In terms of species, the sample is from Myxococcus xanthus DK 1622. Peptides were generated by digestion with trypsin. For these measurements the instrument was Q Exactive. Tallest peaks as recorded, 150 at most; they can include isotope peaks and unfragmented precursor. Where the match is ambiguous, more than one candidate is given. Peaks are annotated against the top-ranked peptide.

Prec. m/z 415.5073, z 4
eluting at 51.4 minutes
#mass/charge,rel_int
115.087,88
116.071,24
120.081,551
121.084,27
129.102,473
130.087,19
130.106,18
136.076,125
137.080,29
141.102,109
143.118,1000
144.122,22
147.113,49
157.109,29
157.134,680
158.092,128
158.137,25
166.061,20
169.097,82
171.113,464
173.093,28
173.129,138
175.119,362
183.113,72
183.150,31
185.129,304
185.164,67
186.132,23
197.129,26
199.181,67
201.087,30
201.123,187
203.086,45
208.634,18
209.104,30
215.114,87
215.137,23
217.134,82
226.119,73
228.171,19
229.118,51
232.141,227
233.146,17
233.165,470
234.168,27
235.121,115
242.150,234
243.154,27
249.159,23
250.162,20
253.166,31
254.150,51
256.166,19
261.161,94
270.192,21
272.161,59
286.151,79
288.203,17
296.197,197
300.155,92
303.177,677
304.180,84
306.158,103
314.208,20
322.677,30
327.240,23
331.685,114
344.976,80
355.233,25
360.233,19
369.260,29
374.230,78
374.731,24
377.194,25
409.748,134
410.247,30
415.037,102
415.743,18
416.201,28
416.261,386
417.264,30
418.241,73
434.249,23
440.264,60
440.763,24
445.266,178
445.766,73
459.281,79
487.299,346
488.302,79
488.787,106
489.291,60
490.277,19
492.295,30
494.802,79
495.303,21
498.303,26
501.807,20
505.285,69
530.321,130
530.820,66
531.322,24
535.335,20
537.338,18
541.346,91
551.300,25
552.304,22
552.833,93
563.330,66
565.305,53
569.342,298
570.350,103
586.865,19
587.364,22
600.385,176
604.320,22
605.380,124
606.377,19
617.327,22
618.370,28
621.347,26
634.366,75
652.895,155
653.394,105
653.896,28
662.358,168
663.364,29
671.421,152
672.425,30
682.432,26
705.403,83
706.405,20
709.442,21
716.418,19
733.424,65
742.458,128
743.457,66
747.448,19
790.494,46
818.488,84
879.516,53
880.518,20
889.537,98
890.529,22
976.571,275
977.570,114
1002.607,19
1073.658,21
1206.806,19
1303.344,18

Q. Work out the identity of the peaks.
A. y1+ 175.119; y2+ 232.141; y3+ 303.177; y4++ 208.634; y5+ 487.299; y6+ 600.385; y7+ 671.421; y8+ 742.458; y9+ 879.516; y9++ 440.264; y10+ 976.571; y10++ 488.787; y11++ 552.833; y13++ 652.895; y14++ 709.442; b2+ 171.113; b3+ 242.150; b4+ 355.233; b9++ 459.281; b10++ 494.802; b11++ 530.321; b12++ 586.865; y1-H2O+ 157.109; y1-NH3+ 158.092; y2-NH3+ 215.114; y3-NH3+ 286.151; b6-H2O+ 537.338; a2+ 143.118; a4+ 327.240; int. AL-CO 157.134; int. LS-CO 173.129; int. LS-H2O 183.113; int. AL 185.129; int. LS 201.123; int. HA 209.104; int. PH 235.121; int. ALS-H2O 254.150; int. AAI 256.166; int. ALS 272.161; int. LSI-H2O 296.197; int. PHA 306.158; int. LSI 314.208; int. PHAA 377.194; int. KPHA 434.249; int. PHAAI 490.277; a2+ isotope 144.122; int. AL-CO isotope 158.137; int. AL isotope 186.132; y2+ isotope 233.146; b3+ isotope 243.154; y3+ isotope 304.180; y9++ isotope 440.763; y5+ isotope 488.302; y10++ isotope 489.291; b10++ isotope 495.303; b11++ isotope 530.820; b11++ 2nd isotope 531.322; b12++ isotope 587.364; y13++ isotope 653.394; y13++ 2nd isotope 653.896; y7+ isotope 672.425; y8+ isotope 743.457; y9+ isotope 880.518; y10+ isotope 977.570

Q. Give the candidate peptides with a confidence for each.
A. AVALSIKPHAAIALAGR
Confidence: 99%

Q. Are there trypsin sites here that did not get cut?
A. Zero missed sites.

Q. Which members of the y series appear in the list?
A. y1, y2, y3, y4, y5, y6, y7, y8, y9, y10, y11, y13 and y14.